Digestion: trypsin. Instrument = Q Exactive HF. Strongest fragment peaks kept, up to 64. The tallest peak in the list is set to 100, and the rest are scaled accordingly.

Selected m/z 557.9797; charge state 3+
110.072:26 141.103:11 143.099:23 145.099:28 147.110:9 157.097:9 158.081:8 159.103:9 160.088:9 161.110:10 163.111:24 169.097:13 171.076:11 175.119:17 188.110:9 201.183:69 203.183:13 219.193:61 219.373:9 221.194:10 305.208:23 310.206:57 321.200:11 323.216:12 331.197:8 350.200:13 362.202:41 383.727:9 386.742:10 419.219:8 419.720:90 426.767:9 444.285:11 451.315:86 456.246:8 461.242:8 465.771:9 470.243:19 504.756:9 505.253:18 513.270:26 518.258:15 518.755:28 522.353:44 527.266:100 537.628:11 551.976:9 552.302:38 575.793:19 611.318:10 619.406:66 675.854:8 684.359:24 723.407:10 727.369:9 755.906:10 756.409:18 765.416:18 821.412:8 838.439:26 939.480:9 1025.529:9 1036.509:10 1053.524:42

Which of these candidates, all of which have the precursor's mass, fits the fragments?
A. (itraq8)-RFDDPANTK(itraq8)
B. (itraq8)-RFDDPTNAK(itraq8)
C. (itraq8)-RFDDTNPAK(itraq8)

C, that is, (itraq8)-RFDDTNPAK(itraq8).

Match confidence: high
Peak labels:
y1	451.315
y2	522.353
y3	619.406
y3++	310.206
b3	723.407
b3++	362.202
b4	838.439
b4++	419.720
b5	939.480
b5++	470.243
b6	1053.524
b6++	527.266
b7++	575.793
b4-NH3	821.412
b5-H2O++	461.242
b6-H2O++	518.258
b6-NH3++	518.755
a6	1025.529
precursor-H2O+++	551.976
precursor-NH3+++	552.302
internal-PA-CO	141.103
internal-PA	169.097